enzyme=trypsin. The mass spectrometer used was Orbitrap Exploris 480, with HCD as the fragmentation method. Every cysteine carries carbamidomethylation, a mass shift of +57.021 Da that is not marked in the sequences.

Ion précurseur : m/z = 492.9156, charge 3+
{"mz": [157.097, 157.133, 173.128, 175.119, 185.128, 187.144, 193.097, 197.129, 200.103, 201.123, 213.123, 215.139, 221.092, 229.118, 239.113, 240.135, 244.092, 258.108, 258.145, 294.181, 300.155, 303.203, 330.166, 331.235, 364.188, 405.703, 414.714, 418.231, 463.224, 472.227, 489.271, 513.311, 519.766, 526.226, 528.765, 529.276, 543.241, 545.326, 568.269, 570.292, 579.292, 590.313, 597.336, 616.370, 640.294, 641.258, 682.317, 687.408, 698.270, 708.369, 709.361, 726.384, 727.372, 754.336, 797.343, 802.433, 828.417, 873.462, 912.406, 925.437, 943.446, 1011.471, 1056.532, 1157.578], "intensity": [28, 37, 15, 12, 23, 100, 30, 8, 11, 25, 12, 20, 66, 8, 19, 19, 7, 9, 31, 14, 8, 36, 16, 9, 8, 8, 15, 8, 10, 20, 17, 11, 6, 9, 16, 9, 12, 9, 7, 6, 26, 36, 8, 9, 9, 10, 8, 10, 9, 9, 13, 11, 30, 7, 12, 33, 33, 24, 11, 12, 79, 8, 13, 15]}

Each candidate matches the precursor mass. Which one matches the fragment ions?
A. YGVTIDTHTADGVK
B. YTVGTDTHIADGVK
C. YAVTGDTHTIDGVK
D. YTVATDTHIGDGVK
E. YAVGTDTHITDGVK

Answer: A, YGVTIDTHTADGVK. A count of matched b and y ions gives 15 for A, 6 for B, 2 for C, 3 for D and 2 for E.

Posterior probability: 0.99
Peaks accounted for:
  303.203 y3
  418.231 y4
  489.271 y5
  590.313 y6
  727.372 y7
  364.188 y7^2
  828.417 y8
  414.714 y8^2
  943.446 y9
  472.227 y9^2
  1056.532 y10
  528.765 y10^2
  1157.578 y11
  579.292 y11^2
  221.092 b2
  709.361 y7-18
  925.437 y9-18
  463.224 y9-18^2
  519.766 y10-18^2
  570.292 y11-18^2
  193.097 a2
  157.097 internal-GV
  173.128 internal-VT-28
  187.144 internal-TI-28
  197.129 internal-TI-18
  201.123 internal-VT
  215.139 internal-TI
  229.118 internal-ID
  239.113 internal-TH
  240.135 internal-GVT-18
  244.092 internal-ADG
  258.145 internal-GVT
  330.166 internal-TID